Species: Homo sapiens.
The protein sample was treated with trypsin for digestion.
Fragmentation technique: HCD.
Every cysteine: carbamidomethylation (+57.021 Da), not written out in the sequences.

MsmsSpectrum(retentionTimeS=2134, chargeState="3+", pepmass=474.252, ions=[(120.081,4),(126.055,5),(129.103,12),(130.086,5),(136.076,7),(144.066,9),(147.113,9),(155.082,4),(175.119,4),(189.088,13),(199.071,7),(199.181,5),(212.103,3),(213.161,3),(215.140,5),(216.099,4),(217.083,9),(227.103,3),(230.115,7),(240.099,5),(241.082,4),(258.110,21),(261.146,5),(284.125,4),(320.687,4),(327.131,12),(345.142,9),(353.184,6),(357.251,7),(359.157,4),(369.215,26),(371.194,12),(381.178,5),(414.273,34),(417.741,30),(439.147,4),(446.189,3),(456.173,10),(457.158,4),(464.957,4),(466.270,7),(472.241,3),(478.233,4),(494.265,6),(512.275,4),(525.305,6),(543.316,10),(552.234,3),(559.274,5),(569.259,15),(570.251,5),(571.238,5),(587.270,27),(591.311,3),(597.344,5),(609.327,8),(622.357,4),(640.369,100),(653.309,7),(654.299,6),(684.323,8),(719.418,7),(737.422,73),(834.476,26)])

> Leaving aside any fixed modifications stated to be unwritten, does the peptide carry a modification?
No, none.

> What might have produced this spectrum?
DTQELPPPEGPLK
Probability correct: 99%
Next best: none

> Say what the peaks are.
129.103: y(1)-H2O
130.086: y(1)-NH3
147.113: y(1)
155.082: internal-GP
189.088: a(2)
199.071: b(2)-H2O
212.103: internal-TQ-H2O
217.083: b(2)
227.103: internal-PE
230.115: internal-TQ
240.099: internal-QE-H2O
258.110: internal-QE
284.125: internal-PEG
320.687: y(6)²⁺
327.131: b(3)-H2O
345.142: b(3)
353.184: internal-QEL-H2O
357.251: y(3)
359.157: internal-TQE
369.215: y(7)²⁺
371.194: internal-QEL
381.178: internal-PPEG
414.273: y(4)
417.741: y(8)²⁺
456.173: b(4)-H2O
457.158: b(4)-NH3
472.241: internal-TQEL
478.233: internal-PPPEG
494.265: internal-PEGPL
525.305: y(5)-H2O
543.316: y(5)
559.274: a(5)
569.259: b(5)-H2O
587.270: b(5)
622.357: y(6)-H2O
640.369: y(6)
684.323: b(6)
719.418: y(7)-H2O
737.422: y(7)
834.476: y(8)

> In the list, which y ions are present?
y1, y3, y4, y5, y6, y7 and y8.

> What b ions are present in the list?
b2, b3, b5 and b6.

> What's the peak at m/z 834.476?
The signal at m/z 834.476 is annotated y(8): the last 8 residues (PPPEGPLK), charge 1+.

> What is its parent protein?
E3 ubiquitin-protein ligase RNF25 (RNF25, Q96BH1), residues 368 to 380.